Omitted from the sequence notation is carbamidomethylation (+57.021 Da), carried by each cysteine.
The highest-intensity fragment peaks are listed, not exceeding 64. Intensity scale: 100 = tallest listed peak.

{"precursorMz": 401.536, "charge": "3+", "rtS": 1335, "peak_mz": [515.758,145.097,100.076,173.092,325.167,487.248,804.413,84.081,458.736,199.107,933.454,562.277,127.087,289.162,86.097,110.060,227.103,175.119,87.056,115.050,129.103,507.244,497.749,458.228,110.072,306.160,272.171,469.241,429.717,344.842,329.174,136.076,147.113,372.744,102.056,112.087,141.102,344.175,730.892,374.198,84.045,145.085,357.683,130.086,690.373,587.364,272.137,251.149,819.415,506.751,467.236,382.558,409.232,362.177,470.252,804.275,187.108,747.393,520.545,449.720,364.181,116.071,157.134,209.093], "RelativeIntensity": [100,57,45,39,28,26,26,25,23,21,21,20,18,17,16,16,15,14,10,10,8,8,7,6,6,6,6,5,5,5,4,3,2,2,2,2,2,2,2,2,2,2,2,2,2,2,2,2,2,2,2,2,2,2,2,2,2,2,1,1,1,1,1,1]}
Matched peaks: 175.119 y1+, 289.162 y2+, 145.085 y2++, 562.277 y4+, 804.413 y5+, 933.454 y6+, 467.236 y6++, 515.758 y7++, 344.175 y7+++, 173.092 b2+, 272.137 y2-NH3+, 458.228 y6-H2O++, 506.751 y7-H2O++, 507.244 y7-NH3++, 145.097 a2+, 199.107 int(TP), 209.093 int(PE-H2O), 227.103 int(PE), 469.241 int(PEK[GG]), 84.045 E-H2O immonium, 86.097 L/I immonium, 87.056 N immonium, 102.056 E immonium, 112.087 R-NH3 immonium
Putative peptide: ATPEK[GG]CLNR (almost certain, 99%)
Modifications: a diglycine remnant of ubiquitin on K5; Elemental formula: C48H83N17O17S; Theoretical neutral mass: 1201.5874 Da; Explained intensity: 58%; Protein match: Deoxycytidine kinase (Dck, P43346); Neutral mass: 1201.586 Da; Order not fixed by the main ion series: A1-T2, C6-L7

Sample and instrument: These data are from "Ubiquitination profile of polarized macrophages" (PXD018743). Biological source: Mus musculus. Recorded for this sample: material: macrophages; treatment: lipopolysaccharide; extract: K-ε-GG ubiquitin remnant peptide enrichment. The protease used was trypsin. Data were collected with HCD fragmentation on Q Exactive.